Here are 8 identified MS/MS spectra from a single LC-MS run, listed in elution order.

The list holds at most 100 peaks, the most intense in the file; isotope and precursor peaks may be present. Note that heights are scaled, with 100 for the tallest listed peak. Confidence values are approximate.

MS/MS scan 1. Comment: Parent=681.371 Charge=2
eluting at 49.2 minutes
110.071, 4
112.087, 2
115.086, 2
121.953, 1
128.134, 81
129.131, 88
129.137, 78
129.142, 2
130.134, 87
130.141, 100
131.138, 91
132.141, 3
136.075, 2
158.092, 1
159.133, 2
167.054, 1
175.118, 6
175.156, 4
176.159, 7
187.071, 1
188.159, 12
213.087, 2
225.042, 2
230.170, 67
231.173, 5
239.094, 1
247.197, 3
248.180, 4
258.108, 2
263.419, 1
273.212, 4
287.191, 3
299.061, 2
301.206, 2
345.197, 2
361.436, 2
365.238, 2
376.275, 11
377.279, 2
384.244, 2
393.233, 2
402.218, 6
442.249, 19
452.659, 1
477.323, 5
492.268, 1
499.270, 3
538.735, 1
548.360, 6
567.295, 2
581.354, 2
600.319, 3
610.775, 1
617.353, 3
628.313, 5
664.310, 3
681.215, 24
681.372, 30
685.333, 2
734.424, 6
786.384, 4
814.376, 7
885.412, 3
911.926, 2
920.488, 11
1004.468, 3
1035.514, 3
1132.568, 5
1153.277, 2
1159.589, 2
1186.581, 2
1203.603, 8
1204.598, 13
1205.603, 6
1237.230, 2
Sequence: [TMT6plex]-PDGEGEATK[TMT6plex]
Match confidence: firm
Modifications: a TMT 6/10/11-plex tag on the N-terminus and a TMT 6/10/11-plex tag on K9
Matched intensity: 81%
Cleavages seen: 8 of 8
Peptide ends: one end was not made by the enzyme
Ion assignments: 376.28: y1 +K[TMT6plex], 477.32: y2 +T, 548.36: y3 +A, 734.42: y5 +GE, 920.49: y7 +GE, 1035.51: y8 +D, 442.25: b2 +[TMT6plex]-PD, 499.27: b3 +G, 628.31: b4 +E, 685.33: b5 +G, 814.38: b6 +E, 885.41: b7 +A, 600.32: a4, 786.38: a6, 681.37: precursor++, 258.11: int GEA, 230.17: tag ion, 128.13: reporter ion, 129.13: reporter ion, 129.14: reporter ion, 129.14: reporter ion, 130.13: reporter ion, 130.14: reporter ion, 131.14: reporter ion, 132.14: reporter ion M+1, 231.17: tag ion M+1, 377.28: y1 M+1

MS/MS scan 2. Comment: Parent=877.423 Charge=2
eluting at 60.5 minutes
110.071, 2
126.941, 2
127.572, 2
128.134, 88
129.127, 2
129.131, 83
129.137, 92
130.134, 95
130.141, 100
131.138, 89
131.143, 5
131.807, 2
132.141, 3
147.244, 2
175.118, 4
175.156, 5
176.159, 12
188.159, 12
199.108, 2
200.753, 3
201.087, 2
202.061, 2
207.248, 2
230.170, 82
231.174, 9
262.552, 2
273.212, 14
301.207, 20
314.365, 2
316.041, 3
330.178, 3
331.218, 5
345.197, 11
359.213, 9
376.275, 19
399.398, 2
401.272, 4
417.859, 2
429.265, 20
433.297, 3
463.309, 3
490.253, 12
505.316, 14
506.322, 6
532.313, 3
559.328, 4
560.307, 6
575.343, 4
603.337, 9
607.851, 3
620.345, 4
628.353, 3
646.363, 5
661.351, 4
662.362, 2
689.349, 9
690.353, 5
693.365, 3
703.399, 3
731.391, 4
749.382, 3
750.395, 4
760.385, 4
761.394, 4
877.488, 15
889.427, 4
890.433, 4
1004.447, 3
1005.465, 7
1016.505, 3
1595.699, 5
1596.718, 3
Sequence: [TMT6plex]-AQMEAEDEDEK[TMT6plex] with an M+1 precursor
Match confidence: firm
Modifications: a TMT 6/10/11-plex tag on the N-terminus and a TMT 6/10/11-plex tag on K11
Matched intensity: 81%
Cleavages seen: 10 of 10
Ion assignments: 376.28: y1 +K[TMT6plex], 505.32: y2 +E, 620.35: y3 +D, 749.38: y4 +E, 301.21: b1 +[TMT6plex]-A, 429.27: b2 +Q, 560.31: b3 +M, 689.35: b4 +E, 760.39: b5 +A, 889.43: b6 +E, 1004.45: b7 +D, 273.21: a1, 401.27: a2, 532.31: a3, 661.35: a4, 230.17: tag ion, 128.13: reporter ion, 129.13: reporter ion, 129.13: reporter ion, 129.14: reporter ion, 130.13: reporter ion, 130.14: reporter ion, 131.14: reporter ion, 131.14: reporter ion, 132.14: reporter ion M+1, 231.17: tag ion M+1, 506.32: y2 M+1, 690.35: b4 M+1, 761.39: b5 M+1, 890.43: b6 M+1

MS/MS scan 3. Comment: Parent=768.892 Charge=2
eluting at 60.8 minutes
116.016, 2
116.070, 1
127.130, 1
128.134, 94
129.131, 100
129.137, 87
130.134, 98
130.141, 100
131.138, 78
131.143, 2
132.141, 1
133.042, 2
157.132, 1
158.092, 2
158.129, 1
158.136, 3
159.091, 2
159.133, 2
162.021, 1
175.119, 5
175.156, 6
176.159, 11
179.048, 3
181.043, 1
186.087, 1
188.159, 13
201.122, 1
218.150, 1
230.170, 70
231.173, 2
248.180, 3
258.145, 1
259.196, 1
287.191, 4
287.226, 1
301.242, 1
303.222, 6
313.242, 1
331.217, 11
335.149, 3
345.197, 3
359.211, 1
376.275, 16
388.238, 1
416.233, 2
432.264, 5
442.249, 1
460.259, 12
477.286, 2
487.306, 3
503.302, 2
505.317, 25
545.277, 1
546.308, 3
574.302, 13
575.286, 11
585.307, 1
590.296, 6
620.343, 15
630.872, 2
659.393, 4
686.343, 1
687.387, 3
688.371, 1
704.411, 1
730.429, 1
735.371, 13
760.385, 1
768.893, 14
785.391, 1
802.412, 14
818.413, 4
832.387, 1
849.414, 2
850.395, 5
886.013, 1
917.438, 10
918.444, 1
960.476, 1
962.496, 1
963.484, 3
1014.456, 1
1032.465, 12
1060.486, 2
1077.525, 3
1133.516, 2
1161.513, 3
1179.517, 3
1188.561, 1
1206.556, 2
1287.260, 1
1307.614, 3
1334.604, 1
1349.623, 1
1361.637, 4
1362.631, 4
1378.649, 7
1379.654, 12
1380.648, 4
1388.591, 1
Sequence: [TMT6plex]-TENLN[Deamidated]DDEK[TMT6plex]
Match confidence: firm
Modifications: a TMT 6/10/11-plex tag on the N-terminus, deamidation on N5 and a TMT 6/10/11-plex tag on K9
Matched intensity: 84%
Cleavages seen: 8 of 8
Ion assignments: 376.28: y1 +K[TMT6plex], 505.32: y2 +E, 620.34: y3 +D, 735.37: y4 +D, 850.40: y5 +N[Deamidated], 963.48: y6 +L, 1077.53: y7 +N, 1206.56: y8 +E, 331.22: b1 +[TMT6plex]-T, 460.26: b2 +E, 574.30: b3 +N, 687.39: b4 +L, 802.41: b5 +N[Deamidated], 917.44: b6 +D, 1032.47: b7 +D, 1161.51: b8 +E, 487.31: y2-H2O, 832.39: y5-H2O, 1188.56: y8-H2O, 442.25: b2-H2O, 785.39: b5-NH3, 1014.46: b7-H2O, 303.22: a1, 432.26: a2, 546.31: a3, 659.39: a4, 1133.52: a8, 760.39: precursor-NH3++, 768.89: precursor++, 230.17: tag ion, 127.13: reporter ion, 128.13: reporter ion, 129.13: reporter ion, 129.14: reporter ion, 130.13: reporter ion, 130.14: reporter ion, 131.14: reporter ion, 131.14: reporter ion, 132.14: reporter ion M+1, 231.17: tag ion M+1, 918.44: b6 M+1

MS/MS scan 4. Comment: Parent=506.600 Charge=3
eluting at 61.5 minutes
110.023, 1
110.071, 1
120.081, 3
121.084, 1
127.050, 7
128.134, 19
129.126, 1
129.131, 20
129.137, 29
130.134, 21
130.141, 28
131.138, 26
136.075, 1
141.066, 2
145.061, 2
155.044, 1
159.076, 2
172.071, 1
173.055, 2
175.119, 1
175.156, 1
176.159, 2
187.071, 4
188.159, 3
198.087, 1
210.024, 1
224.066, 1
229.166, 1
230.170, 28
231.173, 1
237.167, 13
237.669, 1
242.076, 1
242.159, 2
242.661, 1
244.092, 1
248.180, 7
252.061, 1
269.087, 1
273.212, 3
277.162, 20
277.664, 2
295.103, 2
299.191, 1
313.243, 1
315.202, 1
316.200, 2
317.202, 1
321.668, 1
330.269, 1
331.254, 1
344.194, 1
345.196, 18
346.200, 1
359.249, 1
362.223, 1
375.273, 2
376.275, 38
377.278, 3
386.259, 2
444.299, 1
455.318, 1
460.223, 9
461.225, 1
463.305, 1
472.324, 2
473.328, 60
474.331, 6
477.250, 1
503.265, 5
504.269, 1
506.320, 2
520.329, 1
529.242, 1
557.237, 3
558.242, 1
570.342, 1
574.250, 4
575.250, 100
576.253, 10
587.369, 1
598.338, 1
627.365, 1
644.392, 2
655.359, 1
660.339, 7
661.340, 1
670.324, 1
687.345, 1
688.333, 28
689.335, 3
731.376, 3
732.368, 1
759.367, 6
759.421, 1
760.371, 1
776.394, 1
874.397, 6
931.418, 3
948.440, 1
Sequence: [TMT6plex]-N[Deamidated]DDIADGNPK[TMT6plex]
Match confidence: firm
Modifications: a TMT 6/10/11-plex tag on the N-terminus, deamidation on N1 and a TMT 6/10/11-plex tag on K10
Matched intensity: 84%
Cleavages seen: 9 of 9
Ion assignments: 376.28: y1 +K[TMT6plex], 473.33: y2 +P, 237.17: y2++, 587.37: y3 +N, 644.39: y4 +G, 759.42: y5 +D, 345.20: b1 +[TMT6plex]-N[Deamidated], 460.22: b2 +D, 575.25: b3 +D, 688.33: b4 +I, 759.37: b5 +A, 874.40: b6 +D, 931.42: b7 +G, 359.25: y1-NH3, 455.32: y2-H2O, 570.34: y3-NH3, 627.37: y4-NH3, 557.24: b3-H2O, 670.32: b4-H2O, 660.34: a4, 731.38: a5, 145.06: int DG-CO, 159.08: int AD-CO, 172.07: int GN, 173.06: int DG, 187.07: int AD, 244.09: int ADG, 230.17: tag ion, 128.13: reporter ion, 129.13: reporter ion, 129.13: reporter ion, 129.14: reporter ion, 130.13: reporter ion, 130.14: reporter ion, 131.14: reporter ion, 231.17: tag ion M+1, 237.67: y2++ M+1, 346.20: b1 M+1, 377.28: y1 M+1, 461.23: b2 M+1, 474.33: y2 M+1, 558.24: b3-H2O M+1, 576.25: b3 M+1, 661.34: a4 M+1, 689.34: b4 M+1, 760.37: b5 M+1

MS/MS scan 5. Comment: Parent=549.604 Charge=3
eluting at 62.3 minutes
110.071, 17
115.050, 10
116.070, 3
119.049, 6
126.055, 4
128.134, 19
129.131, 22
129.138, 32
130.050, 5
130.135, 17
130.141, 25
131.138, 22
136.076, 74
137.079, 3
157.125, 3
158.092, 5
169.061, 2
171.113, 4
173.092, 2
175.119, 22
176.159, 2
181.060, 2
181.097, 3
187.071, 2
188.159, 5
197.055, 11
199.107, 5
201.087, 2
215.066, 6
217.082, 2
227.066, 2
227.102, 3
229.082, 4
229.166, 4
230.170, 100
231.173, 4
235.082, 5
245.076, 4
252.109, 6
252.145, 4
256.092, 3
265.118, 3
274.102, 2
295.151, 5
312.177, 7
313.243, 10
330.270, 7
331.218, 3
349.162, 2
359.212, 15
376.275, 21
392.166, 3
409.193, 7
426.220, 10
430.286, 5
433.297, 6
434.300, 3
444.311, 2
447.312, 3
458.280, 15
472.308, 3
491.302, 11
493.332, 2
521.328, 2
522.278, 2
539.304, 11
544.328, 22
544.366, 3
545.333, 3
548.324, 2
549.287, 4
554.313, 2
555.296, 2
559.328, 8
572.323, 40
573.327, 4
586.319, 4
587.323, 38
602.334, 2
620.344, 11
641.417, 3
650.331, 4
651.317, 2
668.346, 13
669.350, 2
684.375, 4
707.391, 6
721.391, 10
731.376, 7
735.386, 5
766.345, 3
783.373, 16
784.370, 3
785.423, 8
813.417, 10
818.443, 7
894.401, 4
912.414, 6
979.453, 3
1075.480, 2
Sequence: [TMT6plex]-NK[Succinyl]YEDEINHR
Match confidence: good
Modifications: a TMT 6/10/11-plex tag on the N-terminus and succinylation on K2
Matched intensity: 61%
Cleavages seen: 8 of 9
Ion assignments: 175.12: y1 +R, 312.18: y2 +H, 426.22: y3 +N, 539.30: y4 +I, 668.35: y5 +E, 783.37: y6 +D, 912.41: y7 +E, 1075.48: y8 +Y, 572.32: b2 +[TMT6plex]-NK[Succinyl], 735.39: b3 +Y, 979.45: b5 +ED, 158.09: y1-NH3, 295.15: y2-NH3, 409.19: y3-NH3, 522.28: y4-NH3, 650.33: y5-H2O, 651.32: y5-NH3, 766.35: y6-NH3, 894.40: y7-H2O, 554.31: b2-H2O, 555.30: b2-NH3, 544.33: a2, 707.39: a3, 110.07: Imm-H, 136.08: Imm-Y, 230.17: tag ion, 128.13: reporter ion, 129.13: reporter ion, 129.14: reporter ion, 130.14: reporter ion, 130.14: reporter ion, 131.14: reporter ion, 137.08: Imm-Y M+1, 231.17: tag ion M+1, 545.33: a2 M+1, 573.33: b2 M+1, 669.35: y5 M+1, 784.37: y6 M+1

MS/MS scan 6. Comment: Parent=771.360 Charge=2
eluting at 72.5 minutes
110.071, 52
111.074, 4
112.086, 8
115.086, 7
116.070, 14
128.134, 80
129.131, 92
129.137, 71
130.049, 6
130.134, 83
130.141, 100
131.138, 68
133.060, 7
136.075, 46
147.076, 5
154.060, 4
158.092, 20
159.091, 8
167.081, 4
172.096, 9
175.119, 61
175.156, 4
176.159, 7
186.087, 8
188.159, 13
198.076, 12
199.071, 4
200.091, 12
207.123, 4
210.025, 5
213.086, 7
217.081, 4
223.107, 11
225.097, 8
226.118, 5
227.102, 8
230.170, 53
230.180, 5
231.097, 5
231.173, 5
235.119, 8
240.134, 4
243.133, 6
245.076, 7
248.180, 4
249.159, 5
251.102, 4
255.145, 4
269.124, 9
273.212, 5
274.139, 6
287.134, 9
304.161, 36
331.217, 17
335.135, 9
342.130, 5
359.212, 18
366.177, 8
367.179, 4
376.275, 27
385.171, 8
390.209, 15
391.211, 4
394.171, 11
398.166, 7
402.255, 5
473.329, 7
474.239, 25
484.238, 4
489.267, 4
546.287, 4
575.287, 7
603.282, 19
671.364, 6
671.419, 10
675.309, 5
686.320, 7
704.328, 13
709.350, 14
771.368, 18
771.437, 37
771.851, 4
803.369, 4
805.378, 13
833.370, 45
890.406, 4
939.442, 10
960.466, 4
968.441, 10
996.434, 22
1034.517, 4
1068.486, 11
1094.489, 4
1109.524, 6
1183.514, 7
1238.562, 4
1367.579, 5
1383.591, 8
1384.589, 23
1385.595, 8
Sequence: [TMT6plex]-EDQ[Deamidated]TEYLEER
Match confidence: firm
Modifications: a TMT 6/10/11-plex tag on the N-terminus and deamidation on Q3
Matched intensity: 65%
Cleavages seen: 9 of 9
Ion assignments: 175.12: y1 +R, 304.16: y2 +E, 546.29: y4 +LE, 709.35: y5 +Y, 939.44: y7 +TE, 1068.49: y8 +Q[Deamidated], 1183.51: y9 +D, 359.21: b1 +[TMT6plex]-E, 474.24: b2 +D, 603.28: b3 +Q[Deamidated], 704.33: b4 +T, 833.37: b5 +E, 996.43: b6 +Y, 1109.52: b7 +L, 1238.56: b8 +E, 158.09: y1-NH3, 287.13: y2-NH3, 686.32: b4-H2O, 331.22: a1, 575.29: a3, 805.38: a5, 968.44: a6, 213.09: int Q[Deamidated]T-H2O, 217.08: int DQ[Deamidated]-CO, 231.10: int Q[Deamidated]T, 243.13: int LE, 245.08: int DQ[Deamidated], 112.09: Imm-R-NH3, 136.08: Imm-Y, 230.17: tag ion, 128.13: reporter ion, 129.13: reporter ion, 129.14: reporter ion, 130.13: reporter ion, 130.14: reporter ion, 131.14: reporter ion, 231.17: tag ion M+1

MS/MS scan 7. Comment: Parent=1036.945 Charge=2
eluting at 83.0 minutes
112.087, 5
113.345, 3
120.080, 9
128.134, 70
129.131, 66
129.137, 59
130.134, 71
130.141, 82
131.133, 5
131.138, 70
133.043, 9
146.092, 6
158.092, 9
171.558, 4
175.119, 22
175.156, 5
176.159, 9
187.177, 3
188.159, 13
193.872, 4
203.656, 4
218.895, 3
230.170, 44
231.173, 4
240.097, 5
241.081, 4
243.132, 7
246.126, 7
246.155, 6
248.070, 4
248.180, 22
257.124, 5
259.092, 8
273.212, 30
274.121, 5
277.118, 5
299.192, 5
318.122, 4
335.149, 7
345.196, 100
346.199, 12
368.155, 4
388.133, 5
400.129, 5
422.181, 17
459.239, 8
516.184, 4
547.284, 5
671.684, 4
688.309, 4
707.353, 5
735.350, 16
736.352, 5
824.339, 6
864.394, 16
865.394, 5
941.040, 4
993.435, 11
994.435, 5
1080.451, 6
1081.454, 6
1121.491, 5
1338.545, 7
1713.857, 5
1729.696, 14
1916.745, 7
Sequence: [TMT6plex]-N[Deamidated]NFEEEQQC[Carbamidomethyl]LESC[Carbamidomethyl]R
Match confidence: firm
Modifications: a TMT 6/10/11-plex tag on the N-terminus, deamidation on N1, carbamidomethylation on C9 and carbamidomethylation on C13
Matched intensity: 82%
Cleavages seen: 10 of 13
Ion assignments: 175.12: y1 +R, 335.15: y2 +C[Carbamidomethyl], 422.18: y3 +S, 824.34: y6 +C[Carbamidomethyl]LE, 1080.45: y8 +QQ, 1338.55: y10 +EE, 345.20: b1 +[TMT6plex]-N[Deamidated], 459.24: b2 +N, 735.35: b4 +FE, 864.39: b5 +E, 993.44: b6 +E, 1121.49: b7 +Q, 158.09: y1-NH3, 318.12: y2-NH3, 707.35: a4, 241.08: int EE-H2O, 243.13: int LE, 246.13: int C[Carbamidomethyl]L-CO, 248.07: int SC[Carbamidomethyl], 257.12: int QQ, 259.09: int EE, 274.12: int C[Carbamidomethyl]L, 277.12: int FE, 388.13: int EEE, 112.09: Imm-R-NH3, 120.08: Imm-F, 133.04: Imm-C(cam), 230.17: tag ion, 128.13: reporter ion, 129.13: reporter ion, 129.14: reporter ion, 130.13: reporter ion, 130.14: reporter ion, 131.13: reporter ion, 131.14: reporter ion, 231.17: tag ion M+1, 346.20: b1 M+1, 736.35: b4 M+1, 865.39: b5 M+1, 994.44: b6 M+1, 1081.45: y8 M+1

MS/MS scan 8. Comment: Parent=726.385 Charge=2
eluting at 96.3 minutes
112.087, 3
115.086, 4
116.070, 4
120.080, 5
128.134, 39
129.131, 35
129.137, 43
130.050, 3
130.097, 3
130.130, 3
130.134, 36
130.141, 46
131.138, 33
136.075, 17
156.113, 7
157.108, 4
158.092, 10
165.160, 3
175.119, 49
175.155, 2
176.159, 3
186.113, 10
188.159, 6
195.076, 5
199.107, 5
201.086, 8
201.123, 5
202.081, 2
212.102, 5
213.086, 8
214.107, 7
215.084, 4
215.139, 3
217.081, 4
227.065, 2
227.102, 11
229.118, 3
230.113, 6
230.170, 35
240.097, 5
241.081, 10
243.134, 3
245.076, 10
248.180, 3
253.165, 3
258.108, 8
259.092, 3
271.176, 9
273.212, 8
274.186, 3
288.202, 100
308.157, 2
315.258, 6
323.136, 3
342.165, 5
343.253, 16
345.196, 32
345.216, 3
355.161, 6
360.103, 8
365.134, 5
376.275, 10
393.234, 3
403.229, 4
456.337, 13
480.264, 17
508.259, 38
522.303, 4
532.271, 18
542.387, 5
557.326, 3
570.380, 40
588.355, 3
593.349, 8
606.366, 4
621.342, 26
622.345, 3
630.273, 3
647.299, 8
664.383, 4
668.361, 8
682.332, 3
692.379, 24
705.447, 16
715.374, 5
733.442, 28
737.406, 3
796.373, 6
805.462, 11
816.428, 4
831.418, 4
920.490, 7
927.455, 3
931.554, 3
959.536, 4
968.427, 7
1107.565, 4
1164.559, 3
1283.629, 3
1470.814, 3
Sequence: [TMT6plex]-DYIALN[Deamidated]EDLR
Match confidence: good
Modifications: a TMT 6/10/11-plex tag on the N-terminus and deamidation on N6
Matched intensity: 65%
Cleavages seen: 9 of 9
Ion assignments: 175.12: y1 +R, 288.20: y2 +L, 403.23: y3 +D, 532.27: y4 +E, 647.30: y5 +N[Deamidated], 831.42: y7 +AL, 1107.57: y9 +YI, 345.20: b1 +[TMT6plex]-D, 508.26: b2 +Y, 621.34: b3 +I, 692.38: b4 +A, 805.46: b5 +L, 920.49: b6 +N[Deamidated], 1164.56: b8 +ED, 157.11: y1-H2O, 158.09: y1-NH3, 271.18: y2-NH3, 630.27: y5-NH3, 480.26: a2, 593.35: a3, 664.38: a4, 201.12: int LN[Deamidated]-CO, 217.08: int N[Deamidated]E-CO, 227.07: int N[Deamidated]E-H2O, 229.12: int LN[Deamidated], 245.08: int N[Deamidated]E, 360.10: int N[Deamidated]ED, 112.09: Imm-R-NH3, 136.08: Imm-Y, 230.17: tag ion, 128.13: reporter ion, 129.13: reporter ion, 129.14: reporter ion, 130.13: reporter ion, 130.13: reporter ion, 130.14: reporter ion, 131.14: reporter ion, 622.35: b3 M+1

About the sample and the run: The sample material stems from Homo sapiens. Peptides were produced with trypsin as the protease. What were the spectra measured on? Q Exactive.